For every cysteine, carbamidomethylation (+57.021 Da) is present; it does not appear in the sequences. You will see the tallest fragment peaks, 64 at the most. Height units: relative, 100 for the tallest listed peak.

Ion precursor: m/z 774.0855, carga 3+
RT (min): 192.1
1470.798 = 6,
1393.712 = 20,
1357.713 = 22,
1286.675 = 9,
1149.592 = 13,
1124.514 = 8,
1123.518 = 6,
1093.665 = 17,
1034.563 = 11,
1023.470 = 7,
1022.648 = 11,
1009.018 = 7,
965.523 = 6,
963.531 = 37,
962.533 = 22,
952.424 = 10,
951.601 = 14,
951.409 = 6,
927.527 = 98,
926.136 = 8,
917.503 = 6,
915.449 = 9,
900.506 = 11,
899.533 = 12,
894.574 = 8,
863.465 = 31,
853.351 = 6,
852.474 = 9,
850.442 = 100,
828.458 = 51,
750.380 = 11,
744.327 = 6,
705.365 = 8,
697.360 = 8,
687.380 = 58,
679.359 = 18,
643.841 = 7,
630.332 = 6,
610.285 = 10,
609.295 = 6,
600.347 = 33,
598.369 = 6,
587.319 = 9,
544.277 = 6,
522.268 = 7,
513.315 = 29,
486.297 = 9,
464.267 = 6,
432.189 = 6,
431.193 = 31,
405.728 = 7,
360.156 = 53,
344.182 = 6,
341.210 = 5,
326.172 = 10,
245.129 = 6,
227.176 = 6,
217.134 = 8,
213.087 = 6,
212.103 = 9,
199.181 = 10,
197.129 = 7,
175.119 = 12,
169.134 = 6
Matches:
1. RLGASLTEVPFDAIYSSPLQR [confident]
Modifications: none | Elemental formula: C104H166N28O32 | Calculated monoisotopic mass: 2319.2223 Da | Error: +5.3 ppm | Matched intensity: 69% | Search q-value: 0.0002
Matched peaks:
int. VP-28: 169.134
y1: 175.119
int. VP: 197.129
int. PF-28: 217.134
int. PF: 245.129
int. EVP: 326.172
b7-18^2+: 341.210
int. LTE: 344.182
int. PFD: 360.156
b8-18^2+: 405.728
int. PFDA: 431.193
b9^2+: 464.267
y4: 513.315
int. PFDAI: 544.277
b6: 598.369
y5: 600.347
b12^2+: 643.841
b13^2+: 679.359
y6: 687.380
y12^2+: 697.360
b8: 828.458
y7: 850.442
a9: 899.533
b9: 927.527
y8: 963.531
y9: 1034.563
y10: 1149.592
b12: 1286.675
b13: 1357.713
y12: 1393.712
b14: 1470.798

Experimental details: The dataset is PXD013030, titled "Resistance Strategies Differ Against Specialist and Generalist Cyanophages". Sample details: organism: Synechococcus; treatment: cyanophage infection. The protease here was trypsin. Fragmentation was carried out by HCD, with Q Exactive as the instrument.